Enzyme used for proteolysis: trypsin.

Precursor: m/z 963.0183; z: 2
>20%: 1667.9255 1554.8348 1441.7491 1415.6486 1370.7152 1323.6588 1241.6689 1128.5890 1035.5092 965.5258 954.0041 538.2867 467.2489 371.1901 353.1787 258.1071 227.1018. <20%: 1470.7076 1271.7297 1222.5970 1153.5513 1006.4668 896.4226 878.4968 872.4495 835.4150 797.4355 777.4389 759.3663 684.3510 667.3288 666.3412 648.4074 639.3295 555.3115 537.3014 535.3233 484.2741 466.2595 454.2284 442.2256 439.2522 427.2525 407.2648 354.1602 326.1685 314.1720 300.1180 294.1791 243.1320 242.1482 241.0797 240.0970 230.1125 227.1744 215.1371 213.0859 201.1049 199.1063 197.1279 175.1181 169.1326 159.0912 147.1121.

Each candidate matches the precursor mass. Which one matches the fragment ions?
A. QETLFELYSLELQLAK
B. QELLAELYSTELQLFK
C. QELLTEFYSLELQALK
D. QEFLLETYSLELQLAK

The peptide is QELLAELYSTELQLFK (B). Matched b and y ions: 3 for A, 20 for B, 7 for C and 3 for D.

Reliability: near certain
Marked peaks:
147.1121 → y1
215.1371 → internal EL-CO
227.1744 → internal LL
230.1125 → a2
240.0970 → b2-H2O
241.0797 → b2-NH3
242.1482 → internal LQ
243.1320 → internal EL
258.1071 → b2
294.1791 → y2
314.1720 → internal LAE
353.1787 → b3-H2O
354.1602 → b3-NH3
371.1901 → b3
407.2648 → y3
427.2525 → internal ELLA
466.2595 → b4-H2O
467.2489 → b4-NH3
484.2741 → b4
535.3233 → y4
537.3014 → b5-H2O
538.2867 → b5-NH3
555.3115 → b5
648.4074 → y5
666.3412 → b6-H2O
667.3288 → b6-NH3
684.3510 → b6
777.4389 → y6
797.4355 → b7
878.4968 → y7
954.0041 → prec-H2O²⁺
965.5258 → y8
1128.5890 → y9
1241.6689 → y10
1370.7152 → y11
1441.7491 → y12
1554.8348 → y13
1667.9255 → y14